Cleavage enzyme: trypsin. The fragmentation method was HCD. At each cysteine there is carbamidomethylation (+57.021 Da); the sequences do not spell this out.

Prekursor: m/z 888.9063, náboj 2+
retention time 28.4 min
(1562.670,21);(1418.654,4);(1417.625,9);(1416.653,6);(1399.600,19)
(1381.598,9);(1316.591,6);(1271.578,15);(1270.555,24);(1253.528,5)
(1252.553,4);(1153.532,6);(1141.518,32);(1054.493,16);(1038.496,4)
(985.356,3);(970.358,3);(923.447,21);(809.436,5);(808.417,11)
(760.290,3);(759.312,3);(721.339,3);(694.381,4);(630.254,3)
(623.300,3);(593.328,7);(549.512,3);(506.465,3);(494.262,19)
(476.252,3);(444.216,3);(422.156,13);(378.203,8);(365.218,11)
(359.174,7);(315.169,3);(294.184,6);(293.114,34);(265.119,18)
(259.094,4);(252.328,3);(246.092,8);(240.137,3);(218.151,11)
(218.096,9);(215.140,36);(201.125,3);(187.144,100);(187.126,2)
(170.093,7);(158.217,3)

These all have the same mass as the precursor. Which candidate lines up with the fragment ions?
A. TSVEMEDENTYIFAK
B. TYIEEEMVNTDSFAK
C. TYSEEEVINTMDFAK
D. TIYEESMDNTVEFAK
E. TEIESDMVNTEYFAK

D = TIYEESMDNTVEFAK. Matched ions (b and y): 2 for A, 7 for B, 3 for C, 14 for D and 2 for E.

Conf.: firm
Assigned peaks:
| m/z | ion |
|---|---|
| 187.144 | a2 |
| 215.140 | b2 |
| 293.114 | internal YE |
| 1141.518 | y10 |
| 1270.555 | y11 |
| 1562.670 | y13 |
| 923.447 | y8 |
| 1399.600 | y12 |
| 494.262 | y4 |
| 265.119 | internal YE-CO |
| 1054.493 | y9 |
| 422.156 | internal YEE |
| 808.417 | y7 |
| 365.218 | y3 |
| 218.151 | y2 |
| 1381.598 | y12-H2O |
| 378.203 | b3 |
| 593.328 | y5 |
| 1253.528 | y11-NH3 |
| 694.381 | y6 |
| 259.094 | internal EE |
| 1252.553 | y11-H2O |
| 315.169 | internal NTV |
| 476.252 | y4-H2O |
| 201.125 | y2-NH3 |